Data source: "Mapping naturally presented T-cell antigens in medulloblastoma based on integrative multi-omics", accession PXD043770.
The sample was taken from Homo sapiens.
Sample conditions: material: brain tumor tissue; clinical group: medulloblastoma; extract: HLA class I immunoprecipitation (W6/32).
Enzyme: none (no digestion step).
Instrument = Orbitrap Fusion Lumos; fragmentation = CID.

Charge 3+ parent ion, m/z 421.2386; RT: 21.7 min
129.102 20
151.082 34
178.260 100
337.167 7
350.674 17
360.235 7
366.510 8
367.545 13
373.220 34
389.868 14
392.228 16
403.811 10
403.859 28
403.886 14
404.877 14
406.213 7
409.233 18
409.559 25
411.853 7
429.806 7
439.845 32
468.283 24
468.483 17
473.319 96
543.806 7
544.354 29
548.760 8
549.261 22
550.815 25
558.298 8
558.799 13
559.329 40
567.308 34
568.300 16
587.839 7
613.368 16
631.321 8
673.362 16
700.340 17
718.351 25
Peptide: SGPKFNSAIRGK
Confidence: 99%
Molecular formula: C55H92N18O16 | Calculated mass: 1260.6939 Da | Error: +0.1 ppm | Explained intensity: 43% | Protein's organism: Homo sapiens | Residues whose order the peaks leave open: P3-F5, R10-G11
Interpreted peaks:
129.102 20 y1-H2O
151.082 34 ?
178.260 100 ?
337.167 7 ?
350.674 17 b7-H2O^2+
360.235 7 y3
366.510 8 ?
367.545 13 ?
373.220 34 y7^2+
389.868 14 ?
392.228 16 y11^3+
403.811 10 ?
403.859 28 ?
403.886 14 ?
404.877 14 ?
406.213 7 ?
409.233 18 ?
409.559 25 ?
411.853 7 ?
429.806 7 ?
439.845 32 ?
468.283 24 ?
468.483 17 ?
473.319 96 y4
543.806 7 ?
544.354 29 y5
548.760 8 ?
549.261 22 ?
550.815 25 y10-NH3^2+
558.298 8 b11^2+
558.799 13 ?
559.329 40 y10^2+
567.308 34 ?
568.300 16 ?
587.839 7 y11^2+
613.368 16 y6-H2O
631.321 8 b6
673.362 16 ?
700.340 17 b7-H2O
718.351 25 b7